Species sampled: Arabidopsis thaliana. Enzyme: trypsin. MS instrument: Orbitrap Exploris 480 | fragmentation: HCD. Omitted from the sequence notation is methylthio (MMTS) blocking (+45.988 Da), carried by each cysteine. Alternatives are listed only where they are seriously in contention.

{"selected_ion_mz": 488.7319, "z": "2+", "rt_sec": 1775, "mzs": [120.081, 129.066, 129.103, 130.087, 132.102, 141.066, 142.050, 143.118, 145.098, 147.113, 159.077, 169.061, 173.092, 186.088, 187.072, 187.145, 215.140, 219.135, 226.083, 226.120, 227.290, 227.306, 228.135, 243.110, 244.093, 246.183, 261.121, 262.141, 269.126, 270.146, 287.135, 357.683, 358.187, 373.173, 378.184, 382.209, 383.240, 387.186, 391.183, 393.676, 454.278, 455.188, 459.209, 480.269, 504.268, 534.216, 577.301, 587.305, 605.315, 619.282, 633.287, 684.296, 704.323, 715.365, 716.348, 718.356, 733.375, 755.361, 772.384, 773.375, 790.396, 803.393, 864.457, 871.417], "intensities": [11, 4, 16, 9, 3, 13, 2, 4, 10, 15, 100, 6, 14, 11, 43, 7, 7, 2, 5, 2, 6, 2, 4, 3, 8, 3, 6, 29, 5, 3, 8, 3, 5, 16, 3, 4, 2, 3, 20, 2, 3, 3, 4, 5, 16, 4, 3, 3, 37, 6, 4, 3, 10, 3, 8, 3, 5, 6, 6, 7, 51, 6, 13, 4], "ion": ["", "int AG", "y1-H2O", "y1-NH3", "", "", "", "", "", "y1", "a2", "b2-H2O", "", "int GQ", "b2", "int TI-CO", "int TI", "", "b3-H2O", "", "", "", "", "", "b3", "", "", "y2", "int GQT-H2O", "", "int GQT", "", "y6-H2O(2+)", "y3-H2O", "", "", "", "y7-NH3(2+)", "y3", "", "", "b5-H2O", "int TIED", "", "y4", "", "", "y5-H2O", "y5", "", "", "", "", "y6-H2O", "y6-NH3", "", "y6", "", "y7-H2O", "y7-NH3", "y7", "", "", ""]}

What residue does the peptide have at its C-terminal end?
The residue is lysine (K).

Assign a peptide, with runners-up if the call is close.
DAGQTIEDK
Certainty: very high